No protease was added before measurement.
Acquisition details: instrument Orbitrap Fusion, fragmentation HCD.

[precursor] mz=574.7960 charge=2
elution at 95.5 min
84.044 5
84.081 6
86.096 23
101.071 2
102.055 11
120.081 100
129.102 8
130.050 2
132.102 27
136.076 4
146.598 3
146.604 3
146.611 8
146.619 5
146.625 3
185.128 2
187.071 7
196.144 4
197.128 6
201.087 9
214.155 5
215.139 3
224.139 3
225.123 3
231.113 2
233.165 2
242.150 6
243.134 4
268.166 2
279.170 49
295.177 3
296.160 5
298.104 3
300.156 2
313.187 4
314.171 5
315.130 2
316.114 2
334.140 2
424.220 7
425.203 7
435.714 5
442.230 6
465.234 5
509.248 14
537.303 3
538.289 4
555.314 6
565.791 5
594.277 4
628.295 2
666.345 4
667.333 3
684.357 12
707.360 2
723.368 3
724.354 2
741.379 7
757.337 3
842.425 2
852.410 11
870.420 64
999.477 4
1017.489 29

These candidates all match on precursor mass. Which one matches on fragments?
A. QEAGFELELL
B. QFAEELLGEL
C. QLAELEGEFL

Option C: QLAELEGEFL.

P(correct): 99%
Peak assignments:
ion	m/z
imm(E-H2O)	84.04
imm(L/I)	86.10
a1	101.07
imm(E)	102.06
imm(F)	120.08
y1	132.10
int LA	185.13
int EG	187.07
int AE	201.09
a2	214.16
int EL-CO	215.14
b2-H2O	224.14
b2-NH3	225.12
b2	242.15
int EL	243.13
y2	279.17
b3-H2O	295.18
b3-NH3	296.16
int EGE-H2O	298.10
int LEG	300.16
b3	313.19
int LAE	314.17
int EGE	316.11
int GEF	334.14
b4-H2O	424.22
b4-NH3	425.20
b4	442.23
y4	465.23
b5-H2O	537.30
b5-NH3	538.29
b5	555.31
p-H2O^2+	565.79
y5	594.28
b6-H2O	666.35
b6-NH3	667.33
b6	684.36
y6	707.36
b7-H2O	723.37
b7-NH3	724.35
b7	741.38
a8	842.43
b8-H2O	852.41
b8	870.42
b9-H2O	999.48
b9	1017.49